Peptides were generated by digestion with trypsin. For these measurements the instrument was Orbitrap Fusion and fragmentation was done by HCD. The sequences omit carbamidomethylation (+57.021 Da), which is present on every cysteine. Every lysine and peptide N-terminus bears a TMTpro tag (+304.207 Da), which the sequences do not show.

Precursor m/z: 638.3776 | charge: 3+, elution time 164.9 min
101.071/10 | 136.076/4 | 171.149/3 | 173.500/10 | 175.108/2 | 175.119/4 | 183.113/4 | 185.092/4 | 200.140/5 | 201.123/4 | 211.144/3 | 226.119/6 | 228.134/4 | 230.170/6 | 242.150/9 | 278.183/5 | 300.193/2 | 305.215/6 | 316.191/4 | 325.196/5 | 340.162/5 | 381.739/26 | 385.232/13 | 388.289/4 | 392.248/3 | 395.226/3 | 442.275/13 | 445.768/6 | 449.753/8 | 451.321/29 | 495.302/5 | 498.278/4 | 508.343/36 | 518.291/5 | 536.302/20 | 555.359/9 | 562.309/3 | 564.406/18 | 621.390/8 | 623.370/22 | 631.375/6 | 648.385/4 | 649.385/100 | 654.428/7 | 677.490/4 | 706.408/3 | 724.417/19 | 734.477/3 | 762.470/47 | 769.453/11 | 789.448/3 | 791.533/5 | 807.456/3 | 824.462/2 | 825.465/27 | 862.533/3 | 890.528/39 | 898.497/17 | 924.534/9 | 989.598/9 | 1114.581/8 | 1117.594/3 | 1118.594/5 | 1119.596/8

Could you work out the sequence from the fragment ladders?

Precursor m/z 638.3776, charge 3+, neutral mass 1912.111 Da.

The y ladder begins at 19.018 (water plus a proton) and is read from the C-terminus:
y1 451.321: +432.303 = K(+304.21)
y2 508.343: +57.022 = G
y3 623.370: +115.027 = D
y4 724.417: +101.047 = T
y5 825.465: +101.048 = T
y6 924.534: +99.069 = V
Mass difference, last y ion to MH+: 988.58 = a stretch of undetermined residues

b ladder, read from the N-terminal end, beginning with a proton (1.007):
b1 392.248: +391.241 = S with the terminal +304.21
b3 536.302: +144.054 = a gap that could be G + S
b4 649.385: +113.083 = L/I
b5 762.470: +113.085 = L/I
b6 890.528: +128.058 = Q
b7 989.598: +99.070 = V

Reading, N- to C-terminus: S[144.054]LLQVVTTDGK (unresolved stretches are given as masses). Leu and Ile weigh the same, so both are written L.

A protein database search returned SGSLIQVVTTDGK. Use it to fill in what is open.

144.054 = GS (calculated 144.053)
Its calculated mass is 1912.113 Da, and the precursor gives 1912.111.

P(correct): 99%
Annotation:
* 649.385 = b4
* 762.470 = b5
* 890.528 = b6
* 508.343 = y2
* 451.321 = y1
* 825.465 = y5
* 623.370 = y3
* 536.302 = b3
* 724.417 = y4
* 101.071 = Q immonium
* 924.534 = y6
* 242.150 = int IQ
* 989.598 = b7
* 621.390 = a4
* 305.215 = cleaved tag
* 631.375 = b4-H2O
* 200.140 = int QV-CO
* 518.291 = b3-H2O
* 201.123 = int SL
* 183.113 = int SL-H2O
* 228.134 = int QV
* 862.533 = a6
* 807.456 = y5-H2O
* 734.477 = a5
* 706.408 = y4-H2O
* 392.248 = b1
* 300.193 = int VVT